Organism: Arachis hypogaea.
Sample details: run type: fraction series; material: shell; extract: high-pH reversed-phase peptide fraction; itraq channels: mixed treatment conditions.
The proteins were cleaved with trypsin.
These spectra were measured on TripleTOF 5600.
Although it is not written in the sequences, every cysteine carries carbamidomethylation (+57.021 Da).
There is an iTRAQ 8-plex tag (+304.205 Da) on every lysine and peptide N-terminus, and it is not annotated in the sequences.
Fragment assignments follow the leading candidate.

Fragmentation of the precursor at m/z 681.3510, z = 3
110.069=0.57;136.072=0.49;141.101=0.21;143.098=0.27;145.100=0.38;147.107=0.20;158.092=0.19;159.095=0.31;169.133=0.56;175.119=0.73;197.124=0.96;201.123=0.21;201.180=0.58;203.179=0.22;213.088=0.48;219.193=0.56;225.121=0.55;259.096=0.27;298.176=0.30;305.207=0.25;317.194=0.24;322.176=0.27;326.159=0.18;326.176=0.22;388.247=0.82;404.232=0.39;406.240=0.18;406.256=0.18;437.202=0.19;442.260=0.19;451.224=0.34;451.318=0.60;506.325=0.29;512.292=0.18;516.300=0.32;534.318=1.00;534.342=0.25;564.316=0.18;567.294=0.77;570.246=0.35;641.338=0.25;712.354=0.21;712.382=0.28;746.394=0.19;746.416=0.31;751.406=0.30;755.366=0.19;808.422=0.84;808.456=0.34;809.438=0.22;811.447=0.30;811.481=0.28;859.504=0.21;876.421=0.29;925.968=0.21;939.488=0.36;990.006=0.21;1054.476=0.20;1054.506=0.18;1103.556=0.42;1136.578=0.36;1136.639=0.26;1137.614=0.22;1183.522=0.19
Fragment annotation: 158.09: y1-NH3, 175.12: y1, 317.19: y3, 404.23: y4, 406.26: b1, 506.33: a2, 516.30: b2-H2O, 534.32: b2, 567.29: y5, 746.39: b4, 751.41: y7, 808.42: y8, 939.49: y9, 1054.51: y10, 1103.56: b7, 1183.52: y11
Proposed peptides:
1) TQPN(+0.98)IEDMGALYSAAR (0.95)
Modified residues: deamidation on N4 | Elemental formula: C80[13C]7H140N23[15N]O30S | Theoretical neutral mass: 2041.0093 Da | Error: +10.7 ppm | Bond coverage: 12 of 15 | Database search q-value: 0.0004 | Order taken from the database: P3-N4, A10-L11